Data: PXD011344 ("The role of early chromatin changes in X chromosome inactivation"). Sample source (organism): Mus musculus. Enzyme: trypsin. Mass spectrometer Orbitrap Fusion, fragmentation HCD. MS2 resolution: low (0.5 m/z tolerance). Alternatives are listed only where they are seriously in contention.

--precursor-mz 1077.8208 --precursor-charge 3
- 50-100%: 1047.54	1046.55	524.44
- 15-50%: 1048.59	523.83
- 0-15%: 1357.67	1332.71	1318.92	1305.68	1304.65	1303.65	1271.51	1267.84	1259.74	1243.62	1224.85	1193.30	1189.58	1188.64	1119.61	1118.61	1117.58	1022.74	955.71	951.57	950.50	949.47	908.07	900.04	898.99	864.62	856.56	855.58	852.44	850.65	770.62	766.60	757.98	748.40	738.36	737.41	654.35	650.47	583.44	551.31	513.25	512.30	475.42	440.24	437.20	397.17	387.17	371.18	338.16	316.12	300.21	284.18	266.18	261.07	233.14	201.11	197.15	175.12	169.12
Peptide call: MESGYESSERN[+0.9840]SSSPVSLDAAPPDSVNVYR - likely, 75%; alternatively MESGYESSER[+0.9840]NSSSPVSLDAAPPDSVNVYR - long shot, 5%; alternatively something else - long shot, 20%
Localization is not certain.
Precursor neutral mass: 3230.441 Da
Ions assigned, taking the likeliest candidate: 175.12 -> y(1); 233.14 -> a(2); 261.07 -> b(2); 338.16 -> y(2); 387.17 -> b(4)-18; 437.20 -> y(3); 475.42 -> y(8)^2; 523.83 -> y(9)^2; 551.31 -> y(4); 650.47 -> y(5); 737.41 -> y(6); 738.36 -> y(6) 13C; 850.65 -> y(16)^2; 852.44 -> y(7); 949.47 -> y(8); 950.50 -> y(8) 13C; 1022.74 -> b(19)^2; 1046.55 -> y(9); 1047.54 -> y(9) 13C; 1117.58 -> y(10); 1118.61 -> y(10) 13C; 1188.64 -> y(11); 1189.58 -> y(11) 13C; 1224.85 -> y(23)^2; 1271.51 -> b(11); 1303.65 -> y(12); 1304.65 -> y(12) 13C